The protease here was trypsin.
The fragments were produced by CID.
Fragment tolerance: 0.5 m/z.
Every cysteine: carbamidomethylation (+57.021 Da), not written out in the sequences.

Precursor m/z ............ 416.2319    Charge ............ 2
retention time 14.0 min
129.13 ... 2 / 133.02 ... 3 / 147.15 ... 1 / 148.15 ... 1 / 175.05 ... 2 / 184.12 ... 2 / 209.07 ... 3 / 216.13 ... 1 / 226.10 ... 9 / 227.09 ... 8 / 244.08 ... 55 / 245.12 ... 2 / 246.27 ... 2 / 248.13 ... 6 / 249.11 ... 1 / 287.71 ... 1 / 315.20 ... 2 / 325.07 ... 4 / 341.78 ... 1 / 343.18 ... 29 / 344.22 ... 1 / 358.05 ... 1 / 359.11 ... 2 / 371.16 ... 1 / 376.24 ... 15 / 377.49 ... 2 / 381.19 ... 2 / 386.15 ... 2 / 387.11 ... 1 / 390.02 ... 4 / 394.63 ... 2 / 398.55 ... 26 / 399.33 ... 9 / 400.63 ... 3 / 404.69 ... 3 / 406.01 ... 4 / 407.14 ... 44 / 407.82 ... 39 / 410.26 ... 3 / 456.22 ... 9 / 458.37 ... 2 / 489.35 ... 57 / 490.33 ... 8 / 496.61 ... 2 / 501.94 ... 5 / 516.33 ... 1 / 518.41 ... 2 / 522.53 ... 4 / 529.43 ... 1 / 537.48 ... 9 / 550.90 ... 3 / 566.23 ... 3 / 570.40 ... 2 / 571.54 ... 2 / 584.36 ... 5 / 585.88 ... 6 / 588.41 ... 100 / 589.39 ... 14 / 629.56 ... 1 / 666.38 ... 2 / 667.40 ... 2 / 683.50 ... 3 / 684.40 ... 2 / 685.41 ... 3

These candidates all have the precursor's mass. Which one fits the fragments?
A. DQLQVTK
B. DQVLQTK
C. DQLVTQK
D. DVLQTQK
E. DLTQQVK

Candidate B.

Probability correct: 0.99
Fragment annotation: y5 at 588.41, y4 at 489.35, b2 at 244.08, parent-H2O++ at 407.14, b3 at 343.18, y3 at 376.24, y5 iso1 at 589.39, b4 at 456.22, b2-H2O at 226.10, y4 iso1 at 490.33, y2 at 248.13, b5 at 584.36, b3-H2O at 325.07, b6 at 685.41, b5-H2O at 566.23, b6-H2O at 667.40